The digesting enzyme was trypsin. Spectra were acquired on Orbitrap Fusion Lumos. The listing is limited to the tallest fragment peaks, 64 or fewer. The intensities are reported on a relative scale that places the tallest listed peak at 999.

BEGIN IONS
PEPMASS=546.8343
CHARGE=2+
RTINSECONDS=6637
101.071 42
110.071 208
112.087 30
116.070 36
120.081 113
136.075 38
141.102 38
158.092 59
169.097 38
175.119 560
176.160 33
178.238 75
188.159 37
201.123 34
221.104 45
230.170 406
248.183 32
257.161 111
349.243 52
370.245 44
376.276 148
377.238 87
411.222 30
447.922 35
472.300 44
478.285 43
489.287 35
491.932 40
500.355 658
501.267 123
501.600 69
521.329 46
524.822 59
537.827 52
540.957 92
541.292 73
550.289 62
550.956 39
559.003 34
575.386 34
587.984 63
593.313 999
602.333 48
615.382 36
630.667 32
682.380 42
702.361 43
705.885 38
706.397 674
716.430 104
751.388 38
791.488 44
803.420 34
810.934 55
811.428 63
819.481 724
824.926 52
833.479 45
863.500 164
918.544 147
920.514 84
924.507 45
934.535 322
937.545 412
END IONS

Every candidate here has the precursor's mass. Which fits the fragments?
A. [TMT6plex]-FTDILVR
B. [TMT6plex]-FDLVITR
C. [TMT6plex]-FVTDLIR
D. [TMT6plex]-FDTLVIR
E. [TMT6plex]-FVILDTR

Candidate A.

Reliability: 0.99
Ion assignments: y1 (175.119) | y4 (500.355) | y5 (615.382) | y6 (716.430) | b1 (377.238) | b2 (478.285) | b3 (593.313) | b4 (706.397) | b5 (819.481) | b6 (918.544) | y1-NH3 (158.092) | y2-NH3 (257.161) | y3-NH3 (370.245) | a1 (349.243) | a5 (791.488) | precursor-H2O++ (537.827) | imm R-NH3 (112.087) | imm F (120.081) | tag ion (230.170)